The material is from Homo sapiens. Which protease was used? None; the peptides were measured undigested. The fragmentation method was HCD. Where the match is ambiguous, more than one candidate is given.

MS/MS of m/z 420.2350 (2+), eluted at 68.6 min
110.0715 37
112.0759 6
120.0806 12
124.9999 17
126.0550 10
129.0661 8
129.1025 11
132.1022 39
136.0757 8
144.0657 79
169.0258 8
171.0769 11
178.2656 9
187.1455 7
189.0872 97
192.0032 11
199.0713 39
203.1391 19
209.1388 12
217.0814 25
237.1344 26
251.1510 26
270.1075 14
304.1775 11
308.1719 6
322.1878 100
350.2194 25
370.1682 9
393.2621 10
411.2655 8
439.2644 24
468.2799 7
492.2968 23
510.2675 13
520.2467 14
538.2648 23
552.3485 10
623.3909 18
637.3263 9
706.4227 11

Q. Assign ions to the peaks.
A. imm. H at 110.0715, y1 at 132.1022, a2 at 189.0872, b2-H2O at 199.0713, y2 at 203.1391, internal-HV-CO at 209.1388, b2 at 217.0814, internal-HV at 237.1344, internal-LH at 251.1510, b3-H2O at 270.1075, internal-HVA at 308.1719, internal-ALH at 322.1878, internal-LHV at 350.2194, y4 at 439.2644, a5 at 510.2675, b5-H2O at 520.2467, b5 at 538.2648, y5 at 552.3485, y6 at 623.3909, b6 at 637.3263, y7-H2O at 706.4227

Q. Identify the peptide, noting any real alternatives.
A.
1) DTALHVAL - confident